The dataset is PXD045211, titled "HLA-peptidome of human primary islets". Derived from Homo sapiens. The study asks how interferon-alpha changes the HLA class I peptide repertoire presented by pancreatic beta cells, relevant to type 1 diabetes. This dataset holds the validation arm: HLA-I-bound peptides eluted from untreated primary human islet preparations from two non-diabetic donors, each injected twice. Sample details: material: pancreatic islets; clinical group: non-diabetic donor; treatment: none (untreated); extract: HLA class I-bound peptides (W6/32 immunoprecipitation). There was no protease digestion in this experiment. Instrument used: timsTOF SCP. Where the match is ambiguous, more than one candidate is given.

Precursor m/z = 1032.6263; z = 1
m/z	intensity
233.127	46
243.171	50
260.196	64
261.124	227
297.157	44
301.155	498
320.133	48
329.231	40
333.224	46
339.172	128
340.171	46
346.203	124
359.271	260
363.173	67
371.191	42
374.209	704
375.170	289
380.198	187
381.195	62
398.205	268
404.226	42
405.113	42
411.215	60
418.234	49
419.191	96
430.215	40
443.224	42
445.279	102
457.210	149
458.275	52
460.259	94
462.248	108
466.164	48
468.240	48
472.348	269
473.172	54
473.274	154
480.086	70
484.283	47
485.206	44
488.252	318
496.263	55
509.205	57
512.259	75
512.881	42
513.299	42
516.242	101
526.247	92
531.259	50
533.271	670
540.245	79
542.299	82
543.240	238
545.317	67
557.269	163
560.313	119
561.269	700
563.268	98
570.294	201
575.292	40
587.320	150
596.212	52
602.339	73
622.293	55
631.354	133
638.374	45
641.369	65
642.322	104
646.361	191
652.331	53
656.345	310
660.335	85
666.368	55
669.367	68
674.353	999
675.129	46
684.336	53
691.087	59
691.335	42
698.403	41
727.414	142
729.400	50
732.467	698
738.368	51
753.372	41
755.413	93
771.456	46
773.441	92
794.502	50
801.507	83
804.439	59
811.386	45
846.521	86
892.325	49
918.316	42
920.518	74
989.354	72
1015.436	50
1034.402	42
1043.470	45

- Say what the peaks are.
  260.196: y2
359.271: y3
472.348: y4
732.467: y6
846.521: y7
301.155: b3
398.205: b4
561.269: b5
674.353: b6
773.441: b7
380.198: b4-H2O
543.240: b5-H2O
656.345: b6-H2O
755.413: b7-H2O
533.271: a5
646.361: a6
374.209: internal-PYI
375.170: internal-NPY
473.274: internal-PYIV
488.252: internal-NPYI
381.195: b4-H2O 13C

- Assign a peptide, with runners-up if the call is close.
  SVNPYIVKL
Confidence: 99%
Other contenders: none found

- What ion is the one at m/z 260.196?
  Peak m/z 260.196 -> y2: the last 2 residues (KL), charge 1+.

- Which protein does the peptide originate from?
  Armadillo-like helical domain-containing protein 3 (ARMH3, Q5T2E6), residues 224 to 232.

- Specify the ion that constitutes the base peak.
  The peak at m/z 674.353 is assigned to b6, which represents the first 6 residues (SVNPYI), charge 1+.